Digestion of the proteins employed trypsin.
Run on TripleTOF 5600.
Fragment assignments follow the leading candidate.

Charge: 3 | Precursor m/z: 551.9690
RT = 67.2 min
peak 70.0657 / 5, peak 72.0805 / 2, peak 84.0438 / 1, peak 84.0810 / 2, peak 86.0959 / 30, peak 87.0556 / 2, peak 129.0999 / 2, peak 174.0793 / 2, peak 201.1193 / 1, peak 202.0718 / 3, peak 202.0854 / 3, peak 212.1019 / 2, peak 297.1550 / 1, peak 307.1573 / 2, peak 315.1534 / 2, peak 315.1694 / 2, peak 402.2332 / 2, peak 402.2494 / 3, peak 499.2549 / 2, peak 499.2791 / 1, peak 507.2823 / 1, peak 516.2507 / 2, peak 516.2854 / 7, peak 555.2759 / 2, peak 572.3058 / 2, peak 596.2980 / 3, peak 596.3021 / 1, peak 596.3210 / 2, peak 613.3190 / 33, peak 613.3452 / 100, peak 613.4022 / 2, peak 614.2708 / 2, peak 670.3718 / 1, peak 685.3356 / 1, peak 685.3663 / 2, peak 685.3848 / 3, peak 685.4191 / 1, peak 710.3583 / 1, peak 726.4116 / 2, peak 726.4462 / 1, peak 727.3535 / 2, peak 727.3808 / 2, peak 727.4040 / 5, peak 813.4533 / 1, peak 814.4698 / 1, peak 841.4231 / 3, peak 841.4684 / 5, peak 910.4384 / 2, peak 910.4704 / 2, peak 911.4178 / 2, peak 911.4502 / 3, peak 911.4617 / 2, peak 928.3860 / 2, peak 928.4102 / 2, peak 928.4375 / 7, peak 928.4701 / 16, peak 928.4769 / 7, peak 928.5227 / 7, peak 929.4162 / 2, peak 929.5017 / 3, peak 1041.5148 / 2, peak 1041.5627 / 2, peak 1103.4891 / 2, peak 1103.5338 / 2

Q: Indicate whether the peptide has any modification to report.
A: No, there is none to report.

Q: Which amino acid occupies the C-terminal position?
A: It is arginine (R).

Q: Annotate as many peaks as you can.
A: y3 +INR = 402.2494; y4 +N = 516.2854; y5 +P = 613.3452; y6 +I = 726.4116; y7 +D = 841.4684; y11^2 = 670.3718; b2 +NS = 202.0854; b3 +L = 315.1694; b5 +KE = 572.3058; b6 +L = 685.3848; b7 +Q = 813.4533; b8 +D = 928.4701; b9 +I = 1041.5627; y4-NH3 = 499.2549; y5-NH3 = 596.3210; b3-H2O = 297.1550; b5-NH3 = 555.2759; b8-H2O = 910.4704; b8-NH3 = 911.4502; a1 = 87.0556; internal PN = 212.1019; P immonium = 70.0657; E-H2O immonium = 84.0438; K-NH3 immonium = 84.0810; L/I immonium = 86.0959; b7+i = 814.4698; b8-H2O+i = 911.4617

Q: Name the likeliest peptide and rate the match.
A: NSLKELQDIPNINR
Assignment confidence: secure
Alternatives: none close

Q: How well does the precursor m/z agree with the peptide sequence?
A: The calculated m/z is 551.9688, so the error is +0.4 ppm.

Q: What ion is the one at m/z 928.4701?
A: The signal at m/z 928.4701 is annotated b8: the first 8 residues (NSLKELQD), charge 1+.

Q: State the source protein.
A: Aldehyde-alcohol dehydrogenase (Lreu_0321, A5VIB7, Limosilactobacillus reuteri), residues 481 to 494.

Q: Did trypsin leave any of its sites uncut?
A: Cleavage was missed after K4, for a total of 1.